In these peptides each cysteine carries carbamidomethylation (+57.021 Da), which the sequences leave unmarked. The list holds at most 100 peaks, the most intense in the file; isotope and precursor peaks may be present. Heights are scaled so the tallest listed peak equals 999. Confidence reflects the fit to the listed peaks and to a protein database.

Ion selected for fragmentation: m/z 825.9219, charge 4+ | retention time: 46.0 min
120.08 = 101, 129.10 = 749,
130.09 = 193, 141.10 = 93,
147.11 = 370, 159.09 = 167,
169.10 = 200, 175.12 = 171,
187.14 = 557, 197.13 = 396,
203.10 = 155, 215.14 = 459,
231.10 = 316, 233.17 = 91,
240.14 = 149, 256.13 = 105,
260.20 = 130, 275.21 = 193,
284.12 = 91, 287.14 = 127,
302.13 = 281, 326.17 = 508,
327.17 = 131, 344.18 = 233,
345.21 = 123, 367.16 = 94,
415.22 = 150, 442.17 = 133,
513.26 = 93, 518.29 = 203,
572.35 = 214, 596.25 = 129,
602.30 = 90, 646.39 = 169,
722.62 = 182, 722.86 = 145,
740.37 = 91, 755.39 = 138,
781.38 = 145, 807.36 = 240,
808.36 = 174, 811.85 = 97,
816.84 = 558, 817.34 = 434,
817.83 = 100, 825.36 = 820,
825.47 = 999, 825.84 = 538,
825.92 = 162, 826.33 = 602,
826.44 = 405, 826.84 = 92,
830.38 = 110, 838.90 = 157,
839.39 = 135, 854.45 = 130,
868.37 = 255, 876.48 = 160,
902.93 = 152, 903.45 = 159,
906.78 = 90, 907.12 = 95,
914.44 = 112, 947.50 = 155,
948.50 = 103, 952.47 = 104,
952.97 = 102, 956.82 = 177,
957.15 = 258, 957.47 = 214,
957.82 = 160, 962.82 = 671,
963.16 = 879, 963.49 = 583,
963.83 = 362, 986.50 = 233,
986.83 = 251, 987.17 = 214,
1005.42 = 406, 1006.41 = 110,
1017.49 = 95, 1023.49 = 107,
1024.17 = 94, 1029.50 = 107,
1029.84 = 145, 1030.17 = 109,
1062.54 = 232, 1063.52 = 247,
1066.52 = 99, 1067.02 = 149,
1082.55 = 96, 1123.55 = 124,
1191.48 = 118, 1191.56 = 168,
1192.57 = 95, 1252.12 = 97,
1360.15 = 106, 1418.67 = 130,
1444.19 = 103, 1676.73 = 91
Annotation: 147.11 -> y1, 275.21 -> y2, 518.29 -> y5, 646.39 -> y6, 876.48 -> y8, 947.50 -> y9, 1062.54 -> y10, 1191.56 -> y11, 838.90 -> y15++, 902.93 -> y16++, 602.30 -> y16+++, 952.47 -> y17++, 1066.52 -> y19++, 906.78 -> y24+++, 962.82 -> y26+++, 986.50 -> y27+++, 1029.50 -> y28+++, 215.14 -> b2, 344.18 -> b3, 415.22 -> b4, 129.10 -> y1-H2O, 130.09 -> y1-NH3, 830.38 -> y15-NH3++, 197.13 -> b2-H2O, 326.17 -> b3-H2O, 781.38 -> b8-H2O, 740.37 -> b14-NH3++, 187.14 -> a2, 825.92 -> prec++++, 240.14 -> int. APA, 256.13 -> int. PAS, 284.12 -> int. TEA-H2O, 302.13 -> int. TEA, 513.26 -> int. PASEK, 327.17 -> b3-H2O iso1, 907.12 -> y24+++ iso1, 948.50 -> y9 iso1, 952.97 -> y17++ iso1, 963.16 -> y26+++ iso1, 963.49 -> y26+++ iso2, 963.83 -> y26+++ iso3, 986.83 -> y27+++ iso1, 987.17 -> y27+++ iso2, 1029.84 -> y28+++ iso1, 1030.17 -> y28+++ iso2, 1067.02 -> y19++ iso1, 1192.57 -> y11 iso1
Leading candidate: ITEAPASEKEIVEVKEENIEDATEKGGEKK
Conf.: 0.99
Mods: none
Molecular formula: C140H234N36O55
Calculated mass: 3299.6620 Da
Intensity explained: 49%
Bond coverage: 16 of 29
From protein: High mobility group nucleosome-binding domain-containing protein 5 (HMGN5, P82970)

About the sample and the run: Material from Homo sapiens was analysed. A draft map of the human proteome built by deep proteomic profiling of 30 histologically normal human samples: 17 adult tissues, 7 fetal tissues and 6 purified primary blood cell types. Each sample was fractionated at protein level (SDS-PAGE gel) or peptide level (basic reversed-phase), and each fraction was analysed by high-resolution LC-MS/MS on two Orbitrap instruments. Sample details: clinical group: histologically normal; time: fetal; material: liver; extract: basic reversed-phase peptide fractionation; method: basic reversed-phase fractionation, LTQ Orbitrap Elite; fraction: 05. Protease for the digest: trypsin. Precursor fragmentation: HCD.